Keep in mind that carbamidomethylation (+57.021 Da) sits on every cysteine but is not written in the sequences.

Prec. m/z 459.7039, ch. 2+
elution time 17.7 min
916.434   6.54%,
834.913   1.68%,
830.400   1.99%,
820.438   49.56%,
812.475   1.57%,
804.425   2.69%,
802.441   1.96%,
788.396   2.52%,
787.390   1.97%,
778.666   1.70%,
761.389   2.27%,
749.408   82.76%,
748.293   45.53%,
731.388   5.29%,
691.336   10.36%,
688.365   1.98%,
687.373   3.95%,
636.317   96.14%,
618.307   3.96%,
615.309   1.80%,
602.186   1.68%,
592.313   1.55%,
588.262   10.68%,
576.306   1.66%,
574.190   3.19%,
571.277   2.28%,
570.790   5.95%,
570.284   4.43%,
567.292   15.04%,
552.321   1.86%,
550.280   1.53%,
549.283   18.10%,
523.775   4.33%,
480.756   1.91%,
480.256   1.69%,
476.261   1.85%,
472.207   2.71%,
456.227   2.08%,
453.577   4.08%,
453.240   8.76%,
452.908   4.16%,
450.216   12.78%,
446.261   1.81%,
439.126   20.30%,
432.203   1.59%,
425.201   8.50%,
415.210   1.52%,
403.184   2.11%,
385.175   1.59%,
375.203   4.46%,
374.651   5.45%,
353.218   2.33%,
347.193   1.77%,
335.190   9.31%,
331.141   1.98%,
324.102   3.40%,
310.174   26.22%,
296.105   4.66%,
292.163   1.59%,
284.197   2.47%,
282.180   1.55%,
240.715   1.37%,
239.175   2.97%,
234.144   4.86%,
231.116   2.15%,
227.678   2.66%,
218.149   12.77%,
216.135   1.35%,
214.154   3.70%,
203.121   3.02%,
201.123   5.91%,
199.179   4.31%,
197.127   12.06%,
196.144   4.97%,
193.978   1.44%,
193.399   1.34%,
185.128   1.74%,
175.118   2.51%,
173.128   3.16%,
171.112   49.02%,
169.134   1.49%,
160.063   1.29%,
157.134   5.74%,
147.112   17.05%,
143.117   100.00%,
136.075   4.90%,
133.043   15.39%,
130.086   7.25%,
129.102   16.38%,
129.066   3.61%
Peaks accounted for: 147.112 [y1 +K] | 310.174 [y2 +Y] | 425.201 [y3 +D] | 588.262 [y4 +Y] | 748.293 [y5 +C] | 374.651 [y5++] | 171.112 [b2 +GL] | 331.141 [b3 +C] | 129.102 [y1-H2O] | 130.086 [y1-NH3] | 292.163 [y2-H2O] | 143.117 [a2] | 439.126 [internal CYD] | 602.186 [internal CYDY] | 133.043 [Imm-C(cam)] | 136.075 [Imm-Y]
Candidate sequences:
1. GLCYDYK | 0.95
Modified residues: only the fixed ones; Chemical formula: C41H59N9O13S; Mass error: -2.2 ppm; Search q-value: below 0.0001; Measured neutral mass: 917.393 Da; Residues whose order the peaks leave open: G1-L2

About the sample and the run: Taxon: Homo sapiens. The sample: material: colon biopsy tissue; clinical group: severe ulcerative colitis; treatment: none (no infliximab history). The proteins were cleaved with trypsin. Instrument: Orbitrap Exploris 480 (fragmentation by HCD).